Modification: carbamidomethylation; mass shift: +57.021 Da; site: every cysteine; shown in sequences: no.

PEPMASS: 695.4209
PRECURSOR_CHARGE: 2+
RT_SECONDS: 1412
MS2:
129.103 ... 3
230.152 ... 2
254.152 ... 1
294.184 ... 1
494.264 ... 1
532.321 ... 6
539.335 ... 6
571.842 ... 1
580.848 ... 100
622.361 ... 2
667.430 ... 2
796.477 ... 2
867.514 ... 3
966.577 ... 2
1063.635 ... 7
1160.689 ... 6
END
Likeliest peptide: TKPPVAEKPPVAR
Posterior probability: 99%
Also possible: nothing close
Formula: C63H108N18O17
Matched intensity: 97%
Cleavages seen: 7 of 12
Source protein: NHS-like protein 2 (NHSL2, Q5HYW2)
Precursor neutral mass: 1388.827 Da
Order not shown by the fragments: T1-K2, P9-R13
Peak assignments:
* 539.335 = y5
* 667.430 = y6 +K
* 796.477 = y7 +E
* 867.514 = y8 +A
* 966.577 = y9 +V
* 1063.635 = y10 +P
* 532.321 = y10++
* 1160.689 = y11 +P
* 580.848 = y11++
* 230.152 = b2 +TK
* 571.842 = y11-H2O++
* 294.184 = internal PPV
* 494.264 = internal PPVAE
* 622.361 = internal PPVAEK

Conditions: Material from Homo sapiens was analysed. Enzyme: trypsin. The technique used to fragment the peptides was HCD.